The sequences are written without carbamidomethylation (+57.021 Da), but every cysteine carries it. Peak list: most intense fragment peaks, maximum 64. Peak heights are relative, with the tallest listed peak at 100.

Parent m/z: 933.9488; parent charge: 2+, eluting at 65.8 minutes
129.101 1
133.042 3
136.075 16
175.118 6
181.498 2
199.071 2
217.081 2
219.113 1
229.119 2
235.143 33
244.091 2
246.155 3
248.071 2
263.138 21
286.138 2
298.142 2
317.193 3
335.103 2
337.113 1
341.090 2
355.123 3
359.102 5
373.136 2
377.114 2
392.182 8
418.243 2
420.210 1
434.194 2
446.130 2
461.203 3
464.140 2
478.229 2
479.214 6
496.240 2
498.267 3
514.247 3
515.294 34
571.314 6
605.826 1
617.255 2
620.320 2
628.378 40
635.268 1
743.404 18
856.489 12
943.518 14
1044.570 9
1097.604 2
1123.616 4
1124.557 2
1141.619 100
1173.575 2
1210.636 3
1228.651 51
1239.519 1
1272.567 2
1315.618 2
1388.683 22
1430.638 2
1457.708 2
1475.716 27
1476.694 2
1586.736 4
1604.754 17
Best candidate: YVESCSPTSLDLPTAAR, probability 99%
Modifications: only the fixed ones
Chemical formula: C79H127N21O29S
Share of listed intensity explained: 92%
From protein: Phospholipase/carboxylesterase (TGME49_254690, S8FDB7)
Protein positions: 412-428
Organism: Toxoplasma gondii
Annotation: 1141.62 [y11] | 1228.65 [y12] | 628.38 [y6] | 515.29 [y5] | 235.14 [a2] | 1475.72 [y14] | 1388.68 [y13] | 263.14 [b2] | 743.40 [y7] | 1604.75 [y15] | 136.08 [imm Y] | 943.52 [y9] | 856.49 [y8] | 1044.57 [y10] | 392.18 [b3] | 571.31 [y11²⁺] | 479.21 [b4] | 175.12 [y1] | 359.10 [int ESC-H2O] | 1586.74 [y15-H2O] | 1123.62 [y11-H2O] | 246.16 [y2] | 514.25 [int PTSLD] | 133.04 [imm C(cam)] | 498.27 [y5-NH3] | 317.19 [y3] | 461.20 [b4-H2O] | 1210.64 [y12-H2O] | 229.12 [int VE] | 248.07 [int SC] | 199.07 [int ES-H2O] | 377.11 [int ESC] | 286.14 [int SPT] | 217.08 [int ES] | 1457.71 [y14-H2O] | 418.24 [y4] | 335.10 [int SCS] | 605.83 [y12-H2O²⁺] | 1239.52 [b11]

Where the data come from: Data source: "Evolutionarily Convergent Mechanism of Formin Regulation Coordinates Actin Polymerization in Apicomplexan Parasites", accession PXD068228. Sample organism: Toxoplasma gondii ME49. The sample: strain: ME49; extract: in-gel tryptic digest. Proteins were subjected to digestion with trypsin. The peptides were measured on Orbitrap Eclipse.